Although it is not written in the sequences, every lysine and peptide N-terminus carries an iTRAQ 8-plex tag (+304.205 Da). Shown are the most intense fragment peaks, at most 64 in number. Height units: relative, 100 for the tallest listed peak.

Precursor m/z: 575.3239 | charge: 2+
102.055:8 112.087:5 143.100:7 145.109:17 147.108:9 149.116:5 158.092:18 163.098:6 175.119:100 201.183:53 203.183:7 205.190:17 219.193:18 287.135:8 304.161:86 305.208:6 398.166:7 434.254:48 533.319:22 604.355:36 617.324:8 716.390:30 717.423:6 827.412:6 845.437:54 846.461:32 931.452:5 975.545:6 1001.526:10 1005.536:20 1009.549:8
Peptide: EVALEER (confidence 98%)
Modifications: only the fixed ones | Chemical formula: C42[13C]7H84N13[15N]O17 | Theoretical neutral mass: 1148.6344 Da | Mass error: -1.0 ppm | Taxon: Acanthochromis polyacanthus | Neutral mass: 1148.633 Da
What each peak is: {"imm(E)": 102.055, "imm(R-NH3)": 112.087, "y1-NH3": 158.092, "y1": 175.119, "y2-NH3": 287.135, "y2": 304.161, "b1": 434.254, "b2": 533.319, "b3": 604.355, "y5": 617.324, "y6": 716.390, "b6": 975.545}

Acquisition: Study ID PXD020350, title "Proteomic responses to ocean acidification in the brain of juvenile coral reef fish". The sample derives from Acanthochromis polyacanthus. Recorded for this sample: material: whole brain; time: juvenile, 5 weeks old; extract: protein, tryptic peptides, SCX fractionated; mixed channels: control and elevated CO2 (short-term, long-term, inter-generational) for sensitive and tolerant parental phenotypes. Digestion of the proteins employed trypsin. Spectrometer: Q Exactive HF.